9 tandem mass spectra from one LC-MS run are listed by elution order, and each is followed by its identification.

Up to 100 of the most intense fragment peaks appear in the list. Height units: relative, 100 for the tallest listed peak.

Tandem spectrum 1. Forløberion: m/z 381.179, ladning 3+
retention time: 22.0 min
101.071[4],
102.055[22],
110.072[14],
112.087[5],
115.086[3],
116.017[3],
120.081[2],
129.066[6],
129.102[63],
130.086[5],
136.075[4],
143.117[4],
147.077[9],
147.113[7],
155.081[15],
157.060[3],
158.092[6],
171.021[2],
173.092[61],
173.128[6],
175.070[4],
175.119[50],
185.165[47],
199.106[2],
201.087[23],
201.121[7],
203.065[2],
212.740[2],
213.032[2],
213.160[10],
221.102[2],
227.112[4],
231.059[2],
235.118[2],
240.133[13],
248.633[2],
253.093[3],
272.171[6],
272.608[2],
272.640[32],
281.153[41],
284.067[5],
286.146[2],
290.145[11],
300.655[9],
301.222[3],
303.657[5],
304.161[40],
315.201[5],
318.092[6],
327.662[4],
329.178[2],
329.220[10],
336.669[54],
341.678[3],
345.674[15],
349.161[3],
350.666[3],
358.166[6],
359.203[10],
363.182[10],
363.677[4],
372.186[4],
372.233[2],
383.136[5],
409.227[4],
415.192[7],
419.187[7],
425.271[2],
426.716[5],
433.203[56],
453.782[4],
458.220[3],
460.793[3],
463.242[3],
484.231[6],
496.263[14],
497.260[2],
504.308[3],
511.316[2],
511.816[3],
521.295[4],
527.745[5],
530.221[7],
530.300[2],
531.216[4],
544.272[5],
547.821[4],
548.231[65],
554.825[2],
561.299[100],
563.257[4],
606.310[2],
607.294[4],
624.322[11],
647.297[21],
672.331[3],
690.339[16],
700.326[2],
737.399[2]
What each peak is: y1+ = 175.12; y2+ = 272.17; y3+ = 359.20; y4+ = 496.26; y4++ = 248.63; y5+ = 624.32; y6+ = 737.40; y7++ = 426.72; y8++ = 484.23; y9++ = 527.75; b2+ = 175.07; y1-NH3+ = 158.09; y5-H2O+ = 606.31; y5-NH3+ = 607.29; y5-H2O++ = 303.66; b2-H2O+ = 157.06; a2+ = 147.08; imm Q = 101.07; imm H = 110.07; imm R-NH3 = 112.09
Leading candidate: SSDDIQHSPR
Estimated probability: 90%
Organism: Mus musculus

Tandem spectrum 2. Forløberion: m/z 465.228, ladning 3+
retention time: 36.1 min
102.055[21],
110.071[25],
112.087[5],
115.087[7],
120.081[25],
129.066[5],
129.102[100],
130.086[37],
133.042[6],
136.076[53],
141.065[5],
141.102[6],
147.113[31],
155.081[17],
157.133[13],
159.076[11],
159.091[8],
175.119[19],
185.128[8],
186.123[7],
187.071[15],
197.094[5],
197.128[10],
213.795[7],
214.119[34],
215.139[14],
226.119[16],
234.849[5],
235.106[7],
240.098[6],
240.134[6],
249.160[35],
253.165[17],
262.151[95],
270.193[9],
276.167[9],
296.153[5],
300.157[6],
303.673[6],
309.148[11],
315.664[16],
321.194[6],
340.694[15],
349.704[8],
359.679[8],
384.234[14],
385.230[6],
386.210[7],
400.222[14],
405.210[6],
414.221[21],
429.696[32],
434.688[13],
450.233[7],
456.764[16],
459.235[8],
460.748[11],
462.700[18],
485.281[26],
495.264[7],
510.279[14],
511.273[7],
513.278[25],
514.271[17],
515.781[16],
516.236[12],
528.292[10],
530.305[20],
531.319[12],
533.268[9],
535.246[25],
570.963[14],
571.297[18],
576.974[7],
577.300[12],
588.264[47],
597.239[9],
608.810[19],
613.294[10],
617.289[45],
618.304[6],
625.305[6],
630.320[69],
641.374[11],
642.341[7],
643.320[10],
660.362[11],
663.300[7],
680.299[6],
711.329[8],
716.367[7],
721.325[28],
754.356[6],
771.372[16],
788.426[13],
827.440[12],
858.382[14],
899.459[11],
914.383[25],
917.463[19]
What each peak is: y1+ = 175.12; y2+ = 276.17; y3+ = 405.21; y4+ = 533.27; y5+ = 630.32; y5++ = 315.66; b5+ = 516.24; y5-NH3+ = 613.29; imm E = 102.06; imm R-NH3 = 112.09; imm F = 120.08
Leading candidate: SDKANFTPQETR
Estimated probability: 90%
Organism: Mus musculus

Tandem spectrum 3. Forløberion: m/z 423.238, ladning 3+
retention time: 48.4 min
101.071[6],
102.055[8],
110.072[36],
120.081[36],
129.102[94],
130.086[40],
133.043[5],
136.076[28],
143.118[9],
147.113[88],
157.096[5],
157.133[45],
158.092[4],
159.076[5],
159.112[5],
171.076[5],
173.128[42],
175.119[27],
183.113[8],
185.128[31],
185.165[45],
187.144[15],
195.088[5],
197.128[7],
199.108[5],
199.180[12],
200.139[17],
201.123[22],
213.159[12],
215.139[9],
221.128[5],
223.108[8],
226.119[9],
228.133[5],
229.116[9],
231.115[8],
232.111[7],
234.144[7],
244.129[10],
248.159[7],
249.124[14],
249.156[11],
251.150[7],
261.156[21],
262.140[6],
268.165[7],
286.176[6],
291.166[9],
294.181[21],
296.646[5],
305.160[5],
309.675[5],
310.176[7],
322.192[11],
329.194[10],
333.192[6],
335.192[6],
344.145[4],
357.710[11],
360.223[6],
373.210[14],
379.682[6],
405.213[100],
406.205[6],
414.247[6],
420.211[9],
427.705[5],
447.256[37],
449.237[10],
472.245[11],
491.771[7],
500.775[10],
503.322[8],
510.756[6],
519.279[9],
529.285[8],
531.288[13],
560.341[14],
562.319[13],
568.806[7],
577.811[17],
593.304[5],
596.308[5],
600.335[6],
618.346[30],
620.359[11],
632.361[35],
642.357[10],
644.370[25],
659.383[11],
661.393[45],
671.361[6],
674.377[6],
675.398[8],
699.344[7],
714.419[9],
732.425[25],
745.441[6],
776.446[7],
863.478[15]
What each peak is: y1+ = 147.11; y2+ = 248.16; y3+ = 335.19; y4+ = 449.24; y5+ = 562.32; y6+ = 675.40; y7+ = 776.45; y8+ = 863.48; y9++ = 500.78; y10++ = 529.29; y11++ = 577.81; b3+ = 268.17; b6+ = 593.30; y1-H2O+ = 129.10; y1-NH3+ = 130.09; y9-H2O++ = 491.77; y11-H2O++ = 568.81; imm H = 110.07
Leading candidate: LPGHSTILNSTK
Estimated probability: 99%
Organism: Mus musculus
Probable co-eluting peptide: LATISVNK [z=2] - b2+ = 185.13; y2+ = 261.16; b3+ = 286.18; y3+ = 360.22; y4+ = 447.26; y5+ = 560.34; y7+ = 732.43

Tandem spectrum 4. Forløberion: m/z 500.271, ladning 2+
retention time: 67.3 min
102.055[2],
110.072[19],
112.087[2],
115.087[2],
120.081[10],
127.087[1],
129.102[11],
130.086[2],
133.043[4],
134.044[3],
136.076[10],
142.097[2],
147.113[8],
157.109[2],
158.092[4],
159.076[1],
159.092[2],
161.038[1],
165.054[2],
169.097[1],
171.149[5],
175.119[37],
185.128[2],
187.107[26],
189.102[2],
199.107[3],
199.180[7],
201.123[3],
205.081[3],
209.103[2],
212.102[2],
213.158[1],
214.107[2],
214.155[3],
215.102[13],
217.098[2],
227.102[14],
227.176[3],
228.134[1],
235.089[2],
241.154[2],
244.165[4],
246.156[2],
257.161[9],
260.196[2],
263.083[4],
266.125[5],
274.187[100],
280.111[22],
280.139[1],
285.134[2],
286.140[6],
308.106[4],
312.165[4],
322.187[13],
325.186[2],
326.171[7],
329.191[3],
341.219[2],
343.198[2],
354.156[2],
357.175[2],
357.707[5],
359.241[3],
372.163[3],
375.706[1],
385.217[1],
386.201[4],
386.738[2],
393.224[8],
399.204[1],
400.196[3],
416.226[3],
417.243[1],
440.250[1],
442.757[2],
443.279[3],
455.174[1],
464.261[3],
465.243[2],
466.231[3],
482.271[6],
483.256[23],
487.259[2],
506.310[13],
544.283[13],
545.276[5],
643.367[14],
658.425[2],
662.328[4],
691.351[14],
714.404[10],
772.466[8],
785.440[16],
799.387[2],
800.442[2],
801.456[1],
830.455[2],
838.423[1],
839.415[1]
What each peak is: y1+ = 175.12; y2+ = 246.16; y3+ = 359.24; y4+ = 506.31; y5+ = 643.37; y5++ = 322.19; y6+ = 714.40; y6++ = 357.71; y7+ = 785.44; y7++ = 393.22; y8++ = 442.76; b2+ = 215.10; b3+ = 286.14; b4+ = 357.18; y1-H2O+ = 157.11; y1-NH3+ = 158.09; a2+ = 187.11; internal AAH = 280.14; imm H = 110.07; imm R-NH3 = 112.09; imm F = 120.08
Leading candidate: DVAAHFLAR
Estimated probability: 99%
Probable co-eluting peptide: C[+57.0215]FFGASPGR [z=2] - b2+ = 308.11; y3+ = 329.19; y4+ = 416.23; b3+ = 455.17; y5+ = 487.26; y6+ = 544.28; y7+ = 691.35; y8+ = 838.42

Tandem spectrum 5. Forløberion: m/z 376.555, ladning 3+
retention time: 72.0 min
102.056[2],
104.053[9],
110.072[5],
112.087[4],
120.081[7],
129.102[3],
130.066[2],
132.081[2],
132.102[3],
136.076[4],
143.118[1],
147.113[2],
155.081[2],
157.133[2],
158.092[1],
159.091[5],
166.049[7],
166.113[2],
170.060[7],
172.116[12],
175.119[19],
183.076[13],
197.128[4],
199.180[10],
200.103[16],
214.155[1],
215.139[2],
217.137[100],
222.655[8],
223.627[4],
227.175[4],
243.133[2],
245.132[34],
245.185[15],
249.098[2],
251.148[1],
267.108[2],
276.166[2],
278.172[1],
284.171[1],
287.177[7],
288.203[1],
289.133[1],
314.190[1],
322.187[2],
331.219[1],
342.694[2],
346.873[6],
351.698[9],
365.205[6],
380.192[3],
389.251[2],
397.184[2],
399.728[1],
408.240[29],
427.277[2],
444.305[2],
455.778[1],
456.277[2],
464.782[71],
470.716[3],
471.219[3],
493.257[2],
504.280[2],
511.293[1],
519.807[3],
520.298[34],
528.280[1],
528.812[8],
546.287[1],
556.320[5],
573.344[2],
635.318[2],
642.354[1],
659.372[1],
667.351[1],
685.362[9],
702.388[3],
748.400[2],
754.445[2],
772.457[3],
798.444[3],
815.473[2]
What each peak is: y1+ = 175.12; y2+ = 331.22; y2++ = 166.11; y3+ = 444.31; y3++ = 222.66; y4+ = 573.34; y4++ = 287.18; y5+ = 702.39; y5++ = 351.70; y6+ = 815.47; y6++ = 408.24; y7++ = 464.78; y8++ = 528.81; b2+ = 200.10; y1-NH3+ = 158.09; y2-NH3+ = 314.19; y3-NH3+ = 427.28; y4-NH3+ = 556.32; y4-H2O++ = 278.17; y5-NH3+ = 685.36; y5-H2O++ = 342.69; y6-NH3+ = 798.44; y6-NH3++ = 399.73; y7-H2O++ = 455.78; y8-H2O++ = 519.81; y8-NH3++ = 520.30; b2-NH3+ = 183.08; internal LL-CO = 199.18; internal LE-CO = 215.14; internal LL = 227.18; internal LE = 243.13; internal EELR = 528.28; imm E = 102.06; imm R-NH3 = 112.09
Leading candidate: AQLLEELRR
Estimated probability: 99%
Organism: Mus musculus

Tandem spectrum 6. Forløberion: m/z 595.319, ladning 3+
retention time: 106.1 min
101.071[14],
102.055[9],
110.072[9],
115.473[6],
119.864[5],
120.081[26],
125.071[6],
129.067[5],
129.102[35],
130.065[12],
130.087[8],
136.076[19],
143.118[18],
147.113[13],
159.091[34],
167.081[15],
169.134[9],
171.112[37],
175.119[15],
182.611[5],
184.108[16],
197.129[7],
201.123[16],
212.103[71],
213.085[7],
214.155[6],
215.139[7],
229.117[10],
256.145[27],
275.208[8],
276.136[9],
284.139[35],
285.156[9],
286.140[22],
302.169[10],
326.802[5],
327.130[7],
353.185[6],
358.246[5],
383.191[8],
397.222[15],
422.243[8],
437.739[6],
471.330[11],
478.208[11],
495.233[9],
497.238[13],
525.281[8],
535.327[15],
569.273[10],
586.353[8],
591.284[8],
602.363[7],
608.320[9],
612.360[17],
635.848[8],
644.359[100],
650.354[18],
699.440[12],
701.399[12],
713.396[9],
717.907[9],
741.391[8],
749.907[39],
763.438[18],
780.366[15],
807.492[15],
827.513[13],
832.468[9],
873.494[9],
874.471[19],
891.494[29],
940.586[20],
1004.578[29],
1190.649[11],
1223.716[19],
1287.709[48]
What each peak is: y1+ = 147.11; y2+ = 275.21; y3+ = 422.24; y4+ = 535.33; y5+ = 650.35; y6+ = 763.44; y7+ = 891.49; y8+ = 1004.58; y9+ = 1190.65; y10+ = 1287.71; y10++ = 644.36; y12++ = 749.91; b2+ = 171.11; b3+ = 286.14; b4+ = 383.19; b5+ = 497.24; b7+ = 780.37; y1-H2O+ = 129.10; y1-NH3+ = 130.09; y3-CH4SO+ = 358.25; y4-CH4SO+ = 471.33; y5-CH4SO+ = 586.35; y6-CH4SO+ = 699.44; y7-NH3+ = 874.47; y7-NH3++ = 437.74; y8-CH4SO+ = 940.59; y10-CH4SO+ = 1223.72; y10-CH4SO++ = 612.36; y10-NH3++ = 635.85; y12-CH4SO++ = 717.91; y12-NH3++ = 741.39; a2+ = 143.12; internal PN-CO = 184.11; internal ID-CO = 201.12; internal PN = 212.10; internal DP = 213.09; internal ID = 229.12; internal PW-CO = 256.15; internal M[+15.9949]K = 276.14; internal PW = 284.14; internal DPN = 327.13; internal PWL = 397.22; internal PNPW = 495.23; internal PWLQ = 525.28; internal PNPWL = 608.32; imm Q = 101.07; imm W = 159.09
Leading candidate: IGDPNPWLQIDLM[+15.9949]KK
Estimated probability: 99%
Organism: Mus musculus

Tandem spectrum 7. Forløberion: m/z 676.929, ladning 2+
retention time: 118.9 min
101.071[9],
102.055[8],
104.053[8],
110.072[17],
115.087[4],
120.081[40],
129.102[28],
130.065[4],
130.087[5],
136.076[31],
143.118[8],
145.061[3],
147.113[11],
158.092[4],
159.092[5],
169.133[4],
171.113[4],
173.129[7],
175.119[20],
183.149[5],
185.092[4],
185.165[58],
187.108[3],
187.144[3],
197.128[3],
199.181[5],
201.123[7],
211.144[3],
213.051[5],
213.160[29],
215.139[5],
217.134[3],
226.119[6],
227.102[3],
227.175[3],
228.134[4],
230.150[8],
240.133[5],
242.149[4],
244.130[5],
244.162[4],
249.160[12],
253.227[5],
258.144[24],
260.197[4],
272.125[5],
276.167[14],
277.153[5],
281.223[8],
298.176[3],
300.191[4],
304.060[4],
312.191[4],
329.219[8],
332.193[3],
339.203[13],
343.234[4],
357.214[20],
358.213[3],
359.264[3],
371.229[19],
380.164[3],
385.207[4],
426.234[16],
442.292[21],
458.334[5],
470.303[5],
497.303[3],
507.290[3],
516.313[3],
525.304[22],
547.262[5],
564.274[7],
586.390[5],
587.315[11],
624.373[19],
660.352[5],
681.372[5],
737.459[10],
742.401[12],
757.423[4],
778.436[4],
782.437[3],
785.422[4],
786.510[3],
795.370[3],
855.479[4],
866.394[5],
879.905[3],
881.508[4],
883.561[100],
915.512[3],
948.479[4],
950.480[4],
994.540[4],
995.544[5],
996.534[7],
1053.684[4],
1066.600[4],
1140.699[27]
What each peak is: y1+ = 147.11; y2+ = 260.20; y3+ = 359.26; y4+ = 458.33; y5+ = 586.39; y7+ = 786.51; y8+ = 883.56; y11+ = 1140.70; b2+ = 213.16; b3+ = 300.19; b4+ = 357.21; b5+ = 470.30; y1-H2O+ = 129.10; y1-NH3+ = 130.09; b4-H2O+ = 339.20; a2+ = 185.17; a4+ = 329.22; internal VSG-H2O = 226.12; internal SGI-H2O = 240.13; internal VSG = 244.13; internal SGI = 258.14; internal IPS = 298.18; internal PSLQ = 426.23; internal PSLQV = 525.30; internal PSLQVV = 624.37; imm Q = 101.07
Leading candidate: LVSGIPSLQVVLK
Estimated probability: 99%

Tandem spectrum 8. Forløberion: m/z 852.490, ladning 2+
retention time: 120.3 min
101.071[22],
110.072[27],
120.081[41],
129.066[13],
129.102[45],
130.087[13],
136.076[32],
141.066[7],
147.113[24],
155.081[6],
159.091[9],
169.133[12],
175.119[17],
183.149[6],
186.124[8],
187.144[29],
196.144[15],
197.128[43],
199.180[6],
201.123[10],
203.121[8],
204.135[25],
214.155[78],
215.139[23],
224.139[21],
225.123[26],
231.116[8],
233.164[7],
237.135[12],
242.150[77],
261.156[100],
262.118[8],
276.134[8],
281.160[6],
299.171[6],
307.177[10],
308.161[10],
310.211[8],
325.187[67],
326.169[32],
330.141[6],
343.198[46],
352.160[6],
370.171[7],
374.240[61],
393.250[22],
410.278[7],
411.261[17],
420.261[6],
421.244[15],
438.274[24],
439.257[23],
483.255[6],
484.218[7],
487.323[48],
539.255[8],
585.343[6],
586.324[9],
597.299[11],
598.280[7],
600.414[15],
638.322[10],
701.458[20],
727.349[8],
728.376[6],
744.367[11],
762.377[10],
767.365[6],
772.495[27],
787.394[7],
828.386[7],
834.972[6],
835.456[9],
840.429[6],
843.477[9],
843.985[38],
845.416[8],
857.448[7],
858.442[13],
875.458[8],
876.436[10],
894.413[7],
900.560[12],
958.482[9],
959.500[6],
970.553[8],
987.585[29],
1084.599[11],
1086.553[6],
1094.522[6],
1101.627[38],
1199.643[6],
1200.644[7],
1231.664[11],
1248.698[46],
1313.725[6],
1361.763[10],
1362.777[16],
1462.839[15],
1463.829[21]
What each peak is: y1+ = 147.11; y2+ = 204.14; y3+ = 261.16; y4+ = 374.24; y5+ = 487.32; y6+ = 600.41; y7+ = 701.46; y8+ = 772.50; y9+ = 900.56; y10+ = 987.59; y11+ = 1101.63; y12+ = 1248.70; y14+ = 1462.84; b2+ = 242.15; b3+ = 343.20; y1-H2O+ = 129.10; y1-NH3+ = 130.09; y2-H2O+ = 186.12; y10-NH3+ = 970.55; y11-NH3+ = 1084.60; y12-NH3+ = 1231.66; b2-H2O+ = 224.14; b2-NH3+ = 225.12; b3-H2O+ = 325.19; b3-NH3+ = 326.17; b4-H2O+ = 438.27; b4-NH3+ = 439.26; b5-H2O+ = 585.34; b5-NH3+ = 586.32; b7-NH3+ = 787.39; b10-H2O+ = 1086.55; b11-H2O+ = 1199.64; b12-NH3+ = 1313.73; a1+ = 101.07; a2+ = 214.16; p-H2O++ = 843.48; p-NH3++ = 843.99; internal LT-CO = 187.14; internal LT-H2O = 197.13; internal LT = 215.14; internal FN = 262.12; internal NSQ = 330.14; imm F = 120.08; b11-H2O+ isotope = 1200.64
Leading candidate: QLTIFNSQATIIIGGK
Estimated probability: 99%
Organism: Mus musculus

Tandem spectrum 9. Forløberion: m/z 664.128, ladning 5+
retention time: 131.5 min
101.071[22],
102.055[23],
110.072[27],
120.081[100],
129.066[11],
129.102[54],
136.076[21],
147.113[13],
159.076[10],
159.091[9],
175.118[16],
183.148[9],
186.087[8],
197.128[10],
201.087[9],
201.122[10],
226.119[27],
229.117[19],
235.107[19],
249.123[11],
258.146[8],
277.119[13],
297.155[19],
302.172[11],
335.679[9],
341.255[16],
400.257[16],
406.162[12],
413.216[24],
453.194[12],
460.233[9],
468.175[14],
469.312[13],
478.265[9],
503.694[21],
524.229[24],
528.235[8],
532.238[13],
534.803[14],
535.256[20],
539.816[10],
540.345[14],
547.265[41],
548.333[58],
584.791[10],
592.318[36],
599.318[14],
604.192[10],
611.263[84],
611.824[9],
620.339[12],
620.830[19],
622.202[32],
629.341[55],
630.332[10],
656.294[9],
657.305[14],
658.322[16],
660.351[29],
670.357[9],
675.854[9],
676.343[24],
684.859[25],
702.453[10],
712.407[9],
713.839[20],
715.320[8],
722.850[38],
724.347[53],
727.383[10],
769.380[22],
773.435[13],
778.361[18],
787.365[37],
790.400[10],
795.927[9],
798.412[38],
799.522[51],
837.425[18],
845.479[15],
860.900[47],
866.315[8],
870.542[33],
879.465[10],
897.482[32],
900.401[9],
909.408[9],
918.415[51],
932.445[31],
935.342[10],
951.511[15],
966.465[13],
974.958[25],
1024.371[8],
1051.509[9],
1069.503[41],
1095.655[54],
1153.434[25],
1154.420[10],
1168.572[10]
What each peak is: y1+ = 147.11; y3+ = 413.22; y4+ = 528.24; y5+ = 656.29; y6+ = 769.38; y7+ = 932.45; y8+ = 1069.50; y8++ = 535.26; y9+ = 1168.57; y9++ = 584.79; y10++ = 658.32; y11++ = 722.85; y12++ = 787.37; y13++ = 860.90; y14++ = 918.42; y15++ = 974.96; b3+ = 341.26; b4+ = 469.31; b5+ = 540.35; b7+ = 712.41; b9++ = 478.27; b10++ = 534.80; b11++ = 592.32; b12++ = 620.83; b13++ = 684.86; y1-H2O+ = 129.10; y2-H2O+ = 258.15; y8-H2O+ = 1051.51; y11-H2O++ = 713.84; y12-H2O++ = 778.36; y14-H2O++ = 909.41; b12-H2O++ = 611.82; b13-H2O++ = 675.85; b13-NH3++ = 676.34; b15-NH3++ = 790.40; internal FEE = 406.16; internal FVHY = 547.27; imm Q = 101.07; imm E = 102.06; imm H = 110.07; imm F = 120.08; imm Y = 136.08
Leading candidate: KIVQAGDKDLDGQLDFEEFVHYLQDHEK
Estimated probability: 99%
Organism: Mus musculus
Probable co-eluting peptide: M[+15.9949]EDTEPFSAELLSAMM[+15.9949]R [z=3] - y1+ = 175.12; y3+ = 453.19; y4+ = 524.23; y5+ = 611.26; b5+ = 622.20; y6+ = 724.35; y7+ = 837.43; b10+ = 1153.43

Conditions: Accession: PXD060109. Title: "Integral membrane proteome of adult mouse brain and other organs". Sample source (organism): Mus musculus. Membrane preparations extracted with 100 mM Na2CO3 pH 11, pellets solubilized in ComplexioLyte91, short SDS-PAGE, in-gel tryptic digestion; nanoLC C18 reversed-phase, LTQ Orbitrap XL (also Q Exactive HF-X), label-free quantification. Experimental condition: genotype: wild type; material: forebrain; extract: integral membrane fraction (carbonate-extracted); time: adult. The protease here was trypsin.